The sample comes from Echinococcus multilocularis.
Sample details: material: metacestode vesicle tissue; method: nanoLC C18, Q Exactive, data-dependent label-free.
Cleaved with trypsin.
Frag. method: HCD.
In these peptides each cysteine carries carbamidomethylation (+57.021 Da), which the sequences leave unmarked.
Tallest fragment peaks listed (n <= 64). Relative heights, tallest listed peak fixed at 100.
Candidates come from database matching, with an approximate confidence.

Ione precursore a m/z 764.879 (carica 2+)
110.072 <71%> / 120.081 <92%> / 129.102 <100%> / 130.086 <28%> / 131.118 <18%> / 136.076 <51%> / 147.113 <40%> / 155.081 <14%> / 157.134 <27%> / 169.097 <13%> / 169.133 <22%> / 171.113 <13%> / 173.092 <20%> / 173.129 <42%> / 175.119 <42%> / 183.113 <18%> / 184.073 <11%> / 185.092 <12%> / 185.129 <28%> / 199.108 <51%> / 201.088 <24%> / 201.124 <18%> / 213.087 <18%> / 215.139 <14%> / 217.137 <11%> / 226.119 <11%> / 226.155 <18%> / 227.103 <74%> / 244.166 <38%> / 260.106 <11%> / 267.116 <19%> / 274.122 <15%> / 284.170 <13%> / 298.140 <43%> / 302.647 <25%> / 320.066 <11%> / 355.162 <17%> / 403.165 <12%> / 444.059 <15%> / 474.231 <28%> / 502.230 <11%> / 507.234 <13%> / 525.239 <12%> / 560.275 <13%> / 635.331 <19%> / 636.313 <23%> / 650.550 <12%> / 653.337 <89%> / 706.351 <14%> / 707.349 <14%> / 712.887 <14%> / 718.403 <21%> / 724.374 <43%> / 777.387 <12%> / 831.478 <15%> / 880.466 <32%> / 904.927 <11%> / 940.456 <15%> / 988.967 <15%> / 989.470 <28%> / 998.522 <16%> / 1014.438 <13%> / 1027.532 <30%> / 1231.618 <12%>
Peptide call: PEAGFFGVAPGTNHK
Confidence: 99%
Other possibilities: -
Mods: none
Molecular formula: C70H101N19O20
Monoisotopic mass: 1527.7470 Da
Share of listed intensity explained: 55%
Cleavages seen: 9 of 14
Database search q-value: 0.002
Specificity: one end was not made by the enzyme
Annotation: y1 147.113 | y2 284.170 | y6 653.337 | y7 724.374 | y9 880.466 | y10 1027.532 | y12 1231.618 | b2 227.103 | b3 298.140 | b4 355.162 | b5 502.230 | y1-H2O 129.102 | y1-NH3 130.086 | y6-H2O 635.331 | y6-NH3 636.313 | y7-NH3 707.349 | a2 199.108 | int(PG) 155.081 | int(AP) 169.097 | int(VA) 171.113 | int(EA-CO) 173.092 | int(EA) 201.088 | int(APG) 226.119 | int(PGTNH) 507.234 | imm(H) 110.072 | imm(F) 120.081